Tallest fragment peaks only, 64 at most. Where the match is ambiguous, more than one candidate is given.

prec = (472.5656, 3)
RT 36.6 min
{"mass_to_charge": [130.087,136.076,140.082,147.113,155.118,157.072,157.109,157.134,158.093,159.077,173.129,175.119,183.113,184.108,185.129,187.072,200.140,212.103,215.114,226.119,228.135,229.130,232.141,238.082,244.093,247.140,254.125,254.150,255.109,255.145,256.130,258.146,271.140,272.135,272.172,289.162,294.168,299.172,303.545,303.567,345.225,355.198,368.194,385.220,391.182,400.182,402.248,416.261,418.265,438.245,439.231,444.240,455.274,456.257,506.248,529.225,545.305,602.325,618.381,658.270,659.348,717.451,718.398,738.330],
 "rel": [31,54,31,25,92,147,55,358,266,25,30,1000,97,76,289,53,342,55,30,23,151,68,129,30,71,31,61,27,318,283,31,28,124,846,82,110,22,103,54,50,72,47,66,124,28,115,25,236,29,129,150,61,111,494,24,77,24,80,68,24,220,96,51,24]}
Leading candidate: (cam)-VNEEEVGGEALGR
ID confidence: 0.75
Also possible: -
Precursor neutral mass: 1414.675 Da
Fragment ions: 175.12 y1+ | 158.09 y1-NH3+ | 416.26 y4+ | 659.35 y7+ | 232.14 y2+ | 271.14 b2+ | 400.18 b3+ | 602.33 y6+ | 529.23 b4+ | 345.23 y3+ | 244.09 internal GGE | 157.11 y1-H2O+ | 215.11 y2-NH3+ | 545.31 y5+ | 658.27 b5+

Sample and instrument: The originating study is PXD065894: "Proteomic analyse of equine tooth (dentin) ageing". The sample derives from Equus caballus. Sample details: material: dentin. enzyme=trypsin. Acquired on Q Exactive HF.